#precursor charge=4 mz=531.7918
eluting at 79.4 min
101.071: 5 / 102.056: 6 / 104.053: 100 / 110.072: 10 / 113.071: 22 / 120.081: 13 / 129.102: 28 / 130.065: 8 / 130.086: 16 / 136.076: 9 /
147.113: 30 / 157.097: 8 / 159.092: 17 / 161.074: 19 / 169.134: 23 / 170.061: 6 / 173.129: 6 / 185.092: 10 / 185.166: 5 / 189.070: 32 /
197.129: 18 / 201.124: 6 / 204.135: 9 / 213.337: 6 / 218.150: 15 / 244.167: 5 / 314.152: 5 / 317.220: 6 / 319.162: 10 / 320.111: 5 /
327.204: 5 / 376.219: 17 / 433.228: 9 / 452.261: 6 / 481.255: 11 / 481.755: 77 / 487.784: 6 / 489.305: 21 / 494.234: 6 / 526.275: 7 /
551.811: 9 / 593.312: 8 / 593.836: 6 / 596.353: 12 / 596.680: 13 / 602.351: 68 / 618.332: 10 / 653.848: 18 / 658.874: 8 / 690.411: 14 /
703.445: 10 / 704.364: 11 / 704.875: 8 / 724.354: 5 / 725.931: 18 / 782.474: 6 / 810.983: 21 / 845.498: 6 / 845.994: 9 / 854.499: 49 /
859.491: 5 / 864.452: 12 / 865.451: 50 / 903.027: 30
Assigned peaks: Q immonium 101.071, M immonium 104.053, H immonium 110.072, y(1)-H2O 129.102, y(1)-NH3 130.086, y(1) 147.113, int(PS-CO) 157.097, a(2) 161.074, int(PS) 185.092, b(2) 189.070, y(2)-NH3 201.124, y(2) 218.150, b(3) 320.111, y(4) 376.219, y(5) 489.305, y(18) 3+ 602.351, y(13) 2+ 690.411, y(14) 2+ 725.931, y(15) 2+ 782.474, y(16) 2+ 810.983, y(17)-H2O 2+ 845.498, y(17)-H2O 2+ isotope 845.994, y(17) 2+ 854.499, y(18) 2+ 903.027
Match: MGMPSGLAHRIAAQTLLGTAK
Estimated confidence: 0.99
PTMs: none | Calculated mass: 2123.1343 Da | Precursor mass error: +1.8 ppm | Intensity explained: 53% | Bonds covered: 11 of 20 | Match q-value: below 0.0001 | Protein: Pyrroline-5-carboxylate reductase 3 (Pycr3, Q9DCC4)

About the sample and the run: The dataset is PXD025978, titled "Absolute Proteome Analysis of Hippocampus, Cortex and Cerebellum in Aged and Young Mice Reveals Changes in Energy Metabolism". Taxon: Mus musculus. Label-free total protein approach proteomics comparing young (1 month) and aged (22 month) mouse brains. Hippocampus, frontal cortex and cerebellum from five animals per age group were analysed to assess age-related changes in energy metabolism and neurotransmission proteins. Conditions of this sample: strain: C57BL/10J; extract: SDS lysate, MED FASP LysC and trypsin digest. Protein cleavage by trypsin. Recorded with HCD fragmentation (instrument: Q Exactive HF).